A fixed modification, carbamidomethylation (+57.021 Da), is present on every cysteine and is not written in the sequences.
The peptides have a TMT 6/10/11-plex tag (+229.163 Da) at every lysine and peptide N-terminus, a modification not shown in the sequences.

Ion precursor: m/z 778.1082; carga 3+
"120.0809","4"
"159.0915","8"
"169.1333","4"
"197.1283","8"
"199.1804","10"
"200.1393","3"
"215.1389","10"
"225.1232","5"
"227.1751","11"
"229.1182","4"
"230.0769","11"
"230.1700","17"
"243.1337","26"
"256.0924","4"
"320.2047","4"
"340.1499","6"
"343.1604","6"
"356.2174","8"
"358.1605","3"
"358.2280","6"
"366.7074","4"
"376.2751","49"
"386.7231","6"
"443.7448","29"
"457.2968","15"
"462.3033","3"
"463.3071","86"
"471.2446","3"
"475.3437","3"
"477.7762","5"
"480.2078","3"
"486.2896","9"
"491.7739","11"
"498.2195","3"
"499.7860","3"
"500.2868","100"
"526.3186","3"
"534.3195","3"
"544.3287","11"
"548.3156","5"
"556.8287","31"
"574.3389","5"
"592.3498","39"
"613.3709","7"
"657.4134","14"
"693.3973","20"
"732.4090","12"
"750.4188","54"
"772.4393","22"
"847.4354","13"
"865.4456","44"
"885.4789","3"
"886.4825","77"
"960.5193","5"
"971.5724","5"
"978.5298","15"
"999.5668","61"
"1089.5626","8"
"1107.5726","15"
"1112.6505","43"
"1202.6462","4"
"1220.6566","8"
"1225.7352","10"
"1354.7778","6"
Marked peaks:
internal-LL-CO	199.1804
internal-IE-CO	215.1389
internal-IE-H2O	225.1232
internal-LL	227.1751
internal-LD	229.1182
internal-DN	230.0769
tag ion	230.1700
internal-IE	243.1337
internal-ELD-H2O	340.1499
internal-LDN	343.1604
internal-LIE	356.2174
internal-ELD	358.1605
b(1)	358.2280
y(5)-H2O++	366.7074
y(1)	376.2751
b(2)	457.2968
y(2)	463.3071
internal-IELD	471.2446
b(3)-H2O	526.3186
b(3)	544.3287
y(3)-H2O	574.3389
y(3)	592.3498
b(4)	657.4134
y(4)	693.3973
y(5)-H2O	732.4090
y(5)	750.4188
b(5)	772.4393
y(6)-H2O	847.4354
y(6)	865.4456
b(6)	886.4825
y(7)-H2O	960.5193
a(7)	971.5724
y(7)	978.5298
b(7)	999.5668
y(8)-H2O	1089.5626
y(8)	1107.5726
b(8)	1112.6505
y(9)-H2O	1202.6462
y(9)	1220.6566
b(9)	1225.7352
b(10)	1354.7778
Possible sequences:
  QVSLDNLLIELDGTESK (99%)
Mods: only the fixed ones; Explained intensity: 75%; Bond coverage: 16 of 16; Protein's organism: Oceanidesulfovibrio marinus; Measured neutral mass: 2331.303 Da; Order not fixed by the main ion series: none

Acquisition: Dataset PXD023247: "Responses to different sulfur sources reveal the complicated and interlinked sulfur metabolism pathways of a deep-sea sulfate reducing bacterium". Sample source (organism): Oceanidesulfovibrio marinus. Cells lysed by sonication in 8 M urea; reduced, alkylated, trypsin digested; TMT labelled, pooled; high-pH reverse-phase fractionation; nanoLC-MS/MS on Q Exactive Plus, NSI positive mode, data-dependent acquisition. Digestion: trypsin. Fragmentation: HCD; instrument: Q Exactive Plus.